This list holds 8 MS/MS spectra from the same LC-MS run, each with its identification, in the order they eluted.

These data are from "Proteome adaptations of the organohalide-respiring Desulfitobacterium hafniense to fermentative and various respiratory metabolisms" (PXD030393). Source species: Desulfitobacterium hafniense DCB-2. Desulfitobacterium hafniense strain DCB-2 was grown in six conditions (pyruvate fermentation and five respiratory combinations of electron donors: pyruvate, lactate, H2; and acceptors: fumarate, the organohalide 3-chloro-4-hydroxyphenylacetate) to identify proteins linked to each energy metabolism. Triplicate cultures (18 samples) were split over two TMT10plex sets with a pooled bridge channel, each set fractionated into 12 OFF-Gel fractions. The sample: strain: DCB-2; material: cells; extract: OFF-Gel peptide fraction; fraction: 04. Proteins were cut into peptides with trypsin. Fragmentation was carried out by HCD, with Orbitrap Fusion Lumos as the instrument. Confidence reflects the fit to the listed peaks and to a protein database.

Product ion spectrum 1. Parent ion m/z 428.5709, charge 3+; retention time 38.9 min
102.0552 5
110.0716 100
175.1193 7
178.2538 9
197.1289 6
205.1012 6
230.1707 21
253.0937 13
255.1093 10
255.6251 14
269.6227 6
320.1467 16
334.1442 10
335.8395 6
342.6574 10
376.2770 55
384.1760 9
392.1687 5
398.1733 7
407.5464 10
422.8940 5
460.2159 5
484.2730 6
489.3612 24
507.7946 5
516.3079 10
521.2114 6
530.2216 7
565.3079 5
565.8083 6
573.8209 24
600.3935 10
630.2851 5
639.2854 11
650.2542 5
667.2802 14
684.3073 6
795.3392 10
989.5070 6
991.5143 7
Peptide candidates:
#1 HDREEQLK[+229.1629] (prob. 0.99)
PTMs: a TMT 6/10/11-plex tag on K8
Calculated monoisotopic mass: 1282.6833 Da
From protein: Outer membrane efflux protein (Dhaf_4479, B8FWI2)
Observed mass: 1282.691 Da
Fragment annotation:
y1	376.2770
y2	489.3612
y6(2+)	516.3079
y7(2+)	573.8209
b2	253.0937
b3(2+)	205.1012
b4(2+)	269.6227
b5	667.2802
b5(2+)	334.1442
b6	795.3392
b6(2+)	398.1733
y3-NH3	600.3935
y6-NH3(2+)	507.7946
y7-NH3(2+)	565.3079
b3-NH3	392.1687
b4-NH3	521.2114
b5-NH3	650.2542
a5	639.2854
parent-NH3(3+)	422.8940
internal DREE	530.2216
E immonium	102.0552
H immonium	110.0716
intact tag	230.1707
y7-NH3(2+) iso1	565.8083

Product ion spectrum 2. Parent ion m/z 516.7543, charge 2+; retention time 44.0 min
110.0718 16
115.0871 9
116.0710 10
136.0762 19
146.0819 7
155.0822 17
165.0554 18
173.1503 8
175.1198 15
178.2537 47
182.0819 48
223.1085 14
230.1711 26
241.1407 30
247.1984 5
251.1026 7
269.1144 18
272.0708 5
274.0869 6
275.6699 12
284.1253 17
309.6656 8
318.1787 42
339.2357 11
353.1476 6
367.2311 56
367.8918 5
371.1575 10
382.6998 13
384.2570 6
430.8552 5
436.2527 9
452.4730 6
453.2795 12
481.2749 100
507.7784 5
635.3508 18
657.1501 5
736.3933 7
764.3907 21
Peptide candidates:
#1 [+229.1629]-HNPGESY (prob. 0.95)
PTMs: a TMT 6/10/11-plex tag on the N-terminus
Calculated monoisotopic mass: 1031.4875 Da
From protein: Diguanylate cyclase/phosphodiesterase with PAS/PAC sensor(S) (Dhaf_4544, B8FWP7)
Observed mass: 1031.494 Da
Termini: one end was not made by the enzyme
Fragment annotation:
y1	182.0819
y2	269.1144
b1	367.2311
b2	481.2749
b4	635.3508
b4(2+)	318.1787
b5	764.3907
b5(2+)	382.6998
y2-H2O	251.1026
b4-NH3(2+)	309.6656
a1	339.2357
a2	453.2795
a5	736.3933
internal PG	155.0822
internal PGE	284.1253
internal PGES	371.1575
H immonium	110.0718
Y immonium	136.0762
intact tag	230.1711

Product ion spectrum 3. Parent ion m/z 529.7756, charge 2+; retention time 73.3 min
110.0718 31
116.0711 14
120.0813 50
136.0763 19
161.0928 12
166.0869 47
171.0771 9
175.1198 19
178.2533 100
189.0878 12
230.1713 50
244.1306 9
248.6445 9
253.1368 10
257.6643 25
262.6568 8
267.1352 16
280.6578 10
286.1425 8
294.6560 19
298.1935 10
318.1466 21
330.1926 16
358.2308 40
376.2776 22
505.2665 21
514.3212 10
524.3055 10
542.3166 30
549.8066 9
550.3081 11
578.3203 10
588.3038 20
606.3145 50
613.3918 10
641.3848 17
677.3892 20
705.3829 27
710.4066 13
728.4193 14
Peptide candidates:
#1 [+229.1629]-QM[+15.9949]TVSTF (prob. 0.99)
PTMs: a TMT 6/10/11-plex tag on the N-terminus and oxidation on M2
Calculated monoisotopic mass: 1057.5317 Da
From protein: Large ribosomal subunit protein uL2 (rplB, B8G1W9)
Observed mass: 1057.537 Da
Termini: one end was not made by the enzyme
Fragment annotation:
y1	166.0869
y2	267.1352
b1	358.2308
b2	505.2665
b3	606.3145
b4	705.3829
b3-CH4SO	542.3166
b3-H2O	588.3038
b4-CH4SO	641.3848
b5-CH4SO	728.4193
a3	578.3203
a4	677.3892
F immonium	120.0813
intact tag	230.1713

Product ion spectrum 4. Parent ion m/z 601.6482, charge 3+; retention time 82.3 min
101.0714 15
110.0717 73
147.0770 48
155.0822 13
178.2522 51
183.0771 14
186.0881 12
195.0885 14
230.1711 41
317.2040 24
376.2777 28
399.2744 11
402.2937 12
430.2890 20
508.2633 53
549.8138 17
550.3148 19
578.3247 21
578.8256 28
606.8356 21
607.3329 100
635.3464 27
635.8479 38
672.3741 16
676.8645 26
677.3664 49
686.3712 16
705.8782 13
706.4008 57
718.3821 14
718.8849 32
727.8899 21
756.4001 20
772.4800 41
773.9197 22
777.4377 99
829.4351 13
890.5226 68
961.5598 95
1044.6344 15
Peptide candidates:
#1 [+229.1629]-YDVVALAHGGGTTGQAG (prob. 0.99)
PTMs: a TMT 6/10/11-plex tag on the N-terminus
Calculated monoisotopic mass: 1801.9162 Da
From protein: Small ribosomal subunit protein uS9 (rpsI, B8FW05)
Observed mass: 1801.923 Da
Termini: one end was not made by the enzyme
Fragment annotation:
y2	147.0770
b2	508.2633
b3	607.3329
b4	706.4008
b5	777.4377
b6	890.5226
b7	961.5598
b8(2+)	549.8138
b9(2+)	578.3247
b10(2+)	606.8356
b11(2+)	635.3464
b12-H2O(2+)	676.8645
internal GQ	186.0881
internal HG	195.0885
Q immonium	101.0714
H immonium	110.0717
intact tag	230.1711
b8(2+) iso1	550.3148
b9(2+) iso1	578.8256
b11(2+) iso1	635.8479

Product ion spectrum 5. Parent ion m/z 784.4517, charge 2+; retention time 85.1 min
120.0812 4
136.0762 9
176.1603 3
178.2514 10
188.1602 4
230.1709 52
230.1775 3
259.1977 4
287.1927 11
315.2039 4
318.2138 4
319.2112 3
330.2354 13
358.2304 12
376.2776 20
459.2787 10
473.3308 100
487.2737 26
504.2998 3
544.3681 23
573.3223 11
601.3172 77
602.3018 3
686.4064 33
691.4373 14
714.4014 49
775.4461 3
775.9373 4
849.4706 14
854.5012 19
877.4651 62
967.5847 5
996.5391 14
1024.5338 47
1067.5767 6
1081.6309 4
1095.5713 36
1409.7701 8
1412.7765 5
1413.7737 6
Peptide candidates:
#1 [+229.1629]-GAQ[+0.9840]NIYFAPK[+229.1629] (prob. 0.99)
PTMs: a TMT 6/10/11-plex tag on the N-terminus, deamidation on Q3 and a TMT 6/10/11-plex tag on K10
Calculated monoisotopic mass: 1566.8812 Da
From protein: Putative cell wall binding repeat 2-containing protein (Dhaf_4483, B8FWI6)
Observed mass: 1566.889 Da
Fragment annotation:
y1	376.2776
y2	473.3308
y3	544.3681
y4	691.4373
y5	854.5012
y6	967.5847
y7	1081.6309
b1	287.1927
b2	358.2304
b3	487.2737
b4	601.3172
b5	714.4014
b6	877.4651
b7	1024.5338
b8	1095.5713
a1	259.1977
a2	330.2354
a3	459.2787
a4	573.3223
a5	686.4064
a6	849.4706
a7	996.5391
a8	1067.5767
parent-H2O(2+)	775.4461
parent-NH3(2+)	775.9373
F immonium	120.0812
Y immonium	136.0762
intact tag	230.1709

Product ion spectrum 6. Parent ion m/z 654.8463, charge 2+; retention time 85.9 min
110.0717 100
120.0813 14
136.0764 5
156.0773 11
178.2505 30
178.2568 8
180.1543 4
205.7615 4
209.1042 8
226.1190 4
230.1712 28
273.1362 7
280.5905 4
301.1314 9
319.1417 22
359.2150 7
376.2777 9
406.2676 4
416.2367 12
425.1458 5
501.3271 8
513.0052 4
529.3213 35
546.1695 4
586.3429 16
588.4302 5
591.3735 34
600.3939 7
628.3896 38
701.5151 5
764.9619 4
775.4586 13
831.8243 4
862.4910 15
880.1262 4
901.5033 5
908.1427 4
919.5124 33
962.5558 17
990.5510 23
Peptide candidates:
#1 [+229.1629]-EGLVFSGAHY (prob. 0.99)
PTMs: a TMT 6/10/11-plex tag on the N-terminus
Calculated monoisotopic mass: 1307.6713 Da
From protein: Probable nitronate monooxygenase (Dhaf_3815, B8FRS1)
Observed mass: 1307.678 Da
Termini: one end was not made by the enzyme
Fragment annotation:
y2	319.1417
b1	359.2150
b2	416.2367
b3	529.3213
b4	628.3896
b5	775.4586
b6	862.4910
b7	919.5124
b8	990.5510
y2-H2O	301.1314
b7-H2O	901.5033
a3	501.3271
a4	600.3939
a8	962.5558
internal AH	209.1042
H immonium	110.0717
F immonium	120.0813
Y immonium	136.0764
intact tag	230.1712

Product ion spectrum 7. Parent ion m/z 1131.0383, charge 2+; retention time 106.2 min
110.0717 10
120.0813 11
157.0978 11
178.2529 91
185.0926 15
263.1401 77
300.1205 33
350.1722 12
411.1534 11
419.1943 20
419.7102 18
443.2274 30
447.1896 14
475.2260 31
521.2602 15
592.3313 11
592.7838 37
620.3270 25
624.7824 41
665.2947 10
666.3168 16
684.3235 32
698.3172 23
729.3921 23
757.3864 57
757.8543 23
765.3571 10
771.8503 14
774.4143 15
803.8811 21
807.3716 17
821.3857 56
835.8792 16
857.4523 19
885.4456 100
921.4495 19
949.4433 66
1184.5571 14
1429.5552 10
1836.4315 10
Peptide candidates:
#1 [+229.1629]-GM[+15.9949]SYHQPSDFFAGAAVSPF (prob. 0.99)
PTMs: a TMT 6/10/11-plex tag on the N-terminus and oxidation on M2
Calculated monoisotopic mass: 2260.0462 Da
From protein: Methylenetetrahydrofolate reductase (Dhaf_0077, B8FY41)
Observed mass: 2260.062 Da
Termini: one end was not made by the enzyme
Fragment annotation:
y2	263.1401
y3	350.1722
b3	521.2602
b4	684.3235
b5	821.3857
b6	949.4433
b9(2+)	624.7824
b10(2+)	698.3172
b11(2+)	771.8503
b12(2+)	807.3716
b13(2+)	835.8792
b4-CH4SO	620.3270
b4-H2O	666.3168
b5-CH4SO	757.3864
b6-CH4SO	885.4456
b9-CH4SO	1184.5571
a6	921.4495
internal PSD	300.1205
internal PSDF	447.1896
internal PSDFFA	665.2947
H immonium	110.0717
F immonium	120.0813

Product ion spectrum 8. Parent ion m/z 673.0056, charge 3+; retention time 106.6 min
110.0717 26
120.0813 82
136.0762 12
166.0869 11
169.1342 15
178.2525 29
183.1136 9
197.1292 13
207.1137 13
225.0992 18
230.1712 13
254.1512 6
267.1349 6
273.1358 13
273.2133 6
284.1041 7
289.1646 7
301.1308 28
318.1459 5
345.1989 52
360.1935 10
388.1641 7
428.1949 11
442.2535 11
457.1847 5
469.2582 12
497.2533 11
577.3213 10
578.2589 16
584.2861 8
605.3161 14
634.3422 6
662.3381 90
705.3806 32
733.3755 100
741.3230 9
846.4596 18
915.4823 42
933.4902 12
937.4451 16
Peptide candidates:
#1 [+229.1629]-DPYGAISFPVYHSSTF (prob. 0.99)
PTMs: a TMT 6/10/11-plex tag on the N-terminus
Calculated monoisotopic mass: 2015.9832 Da
From protein: Cystathionine gamma-synthase (Dhaf_1383, B8G2C1)
Observed mass: 2015.995 Da
Termini: one end was not made by the enzyme
Fragment annotation:
y1	166.0869
y2	267.1349
y5	578.2589
y6	741.3230
y8	937.4451
b1	345.1989
b2	442.2535
b3	605.3161
b4	662.3381
b5	733.3755
b6	846.4596
b7	933.4902
b7-H2O	915.4823
a3	577.3213
a4	634.3422
a5	705.3806
internal PV-CO	169.1342
internal PV	197.1292
internal HS	225.0992
internal YH-CO	273.1358
internal YH	301.1308
internal PYG	318.1459
internal PVY	360.1935
internal YHS	388.1641
internal PVYH	497.2533
internal PVYHS	584.2861
H immonium	110.0717
F immonium	120.0813
Y immonium	136.0762
intact tag	230.1712